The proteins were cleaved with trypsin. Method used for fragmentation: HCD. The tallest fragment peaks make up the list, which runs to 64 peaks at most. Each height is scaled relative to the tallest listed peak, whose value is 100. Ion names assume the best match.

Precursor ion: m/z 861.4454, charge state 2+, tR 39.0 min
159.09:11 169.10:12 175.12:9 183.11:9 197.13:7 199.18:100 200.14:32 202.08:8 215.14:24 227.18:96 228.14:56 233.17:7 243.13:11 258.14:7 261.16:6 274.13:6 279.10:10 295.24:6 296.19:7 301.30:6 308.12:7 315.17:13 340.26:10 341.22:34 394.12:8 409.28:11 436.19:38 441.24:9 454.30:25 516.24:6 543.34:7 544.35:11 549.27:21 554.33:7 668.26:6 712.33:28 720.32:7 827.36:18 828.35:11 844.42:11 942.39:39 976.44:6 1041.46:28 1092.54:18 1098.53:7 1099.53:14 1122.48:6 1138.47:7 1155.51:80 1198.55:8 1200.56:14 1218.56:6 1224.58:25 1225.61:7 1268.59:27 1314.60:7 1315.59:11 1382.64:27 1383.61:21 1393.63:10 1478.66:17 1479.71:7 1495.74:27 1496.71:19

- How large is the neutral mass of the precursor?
  With 1.00728 as the proton mass, (m/z − 1.00728) × 2 = 1720.876 Da.

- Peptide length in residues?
  It has 14 residues.

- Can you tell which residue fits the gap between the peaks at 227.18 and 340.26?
  The residue mass of leucine or isoleucine (L/I) is 113.08, which matches the gap of 113.08.

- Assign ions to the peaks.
  436.19	y3 +C(cam)EK
549.27	y4 +L
712.33	y5 +Y
827.36	y6 +D
942.39	y7 +D
1041.46	y8 +V
1155.51	y9 +N
1268.59	y10 +I
1382.64	y11 +N
227.18	b2 +LI
340.26	b3 +I
454.30	b4 +N
258.14	y2-H2O
1138.47	y9-NH3
1478.66	y12-NH3
199.18	a2
200.14	internal IN-CO
228.14	internal IN
279.10	internal DY
341.22	internal IIN
394.12	internal DDY
441.24	internal NINV

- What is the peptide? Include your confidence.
  LIININVDDYLC(cam)EK (firm)

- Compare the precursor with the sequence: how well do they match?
  The m/z should be 861.4426 in theory, so the error is +3.3 ppm.

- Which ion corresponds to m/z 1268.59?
  Peak at m/z 1268.59, assigned y10: the last 10 residues (INVDDYLCEK), charge 1+.

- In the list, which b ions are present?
  b2, b3 and b4.